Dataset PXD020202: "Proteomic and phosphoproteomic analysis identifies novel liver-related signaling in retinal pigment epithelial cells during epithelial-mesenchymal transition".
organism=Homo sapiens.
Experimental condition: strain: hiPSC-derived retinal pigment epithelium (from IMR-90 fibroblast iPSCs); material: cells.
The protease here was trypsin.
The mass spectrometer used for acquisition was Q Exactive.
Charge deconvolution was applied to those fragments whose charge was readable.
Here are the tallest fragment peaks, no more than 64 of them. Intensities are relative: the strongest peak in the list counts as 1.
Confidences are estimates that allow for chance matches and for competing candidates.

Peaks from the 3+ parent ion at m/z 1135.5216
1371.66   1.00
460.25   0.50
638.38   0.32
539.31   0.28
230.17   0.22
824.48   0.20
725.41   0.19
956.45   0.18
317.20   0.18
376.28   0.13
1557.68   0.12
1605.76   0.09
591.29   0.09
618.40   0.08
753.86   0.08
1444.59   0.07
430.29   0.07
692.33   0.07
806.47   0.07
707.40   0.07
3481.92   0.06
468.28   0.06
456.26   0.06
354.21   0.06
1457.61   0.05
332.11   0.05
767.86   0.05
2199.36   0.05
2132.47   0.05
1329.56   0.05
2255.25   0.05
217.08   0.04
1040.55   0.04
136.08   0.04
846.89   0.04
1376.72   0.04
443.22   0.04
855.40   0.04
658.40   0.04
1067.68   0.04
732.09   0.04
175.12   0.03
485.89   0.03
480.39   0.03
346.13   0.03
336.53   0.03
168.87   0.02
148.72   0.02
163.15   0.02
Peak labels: 175.12: y1 +R; 460.25: y4 +PST; 591.29: y5 +M; 692.33: y6 +T; 855.40: y7 +Y; 956.45: y8 +T; 1329.56: y11 +EED; 1444.59: y12 +D; 1557.68: y13 +I; 468.28: b2 +(+229.16)-TH; 539.31: b3 +A; 638.38: b4 +V; 725.41: b5 +S; 824.48: b6 +V; 456.26: b7^2 +S; 1040.55: b8 +E; 1371.66: b11 +TDD; 767.86: b12^2 +Y; 1605.76: b13 +A; 443.22: y4-NH3; 707.40: b5-H2O; 354.21: b5-H2O^2; 806.47: b6-H2O; 217.08: internal-SE; 332.11: internal-TDD; 346.13: internal-ETD; 136.08: immonium Y; 230.17: intact tag
Putative IDs: {"(+229.16)-THAVSVSETDDYAEIIDEEDTYTMPSTR": "very high, 99%"}
Mods: a TMT 6/10/11-plex tag on the N-terminus
Error: -0.7 ppm
Bond coverage: 19 of 27
Taxon: Homo sapiens
Neutral mass: 3403.543 Da
Stretches of unproven order: T1-H2, T9-D11, E14-I15, E18-D20, P25-T27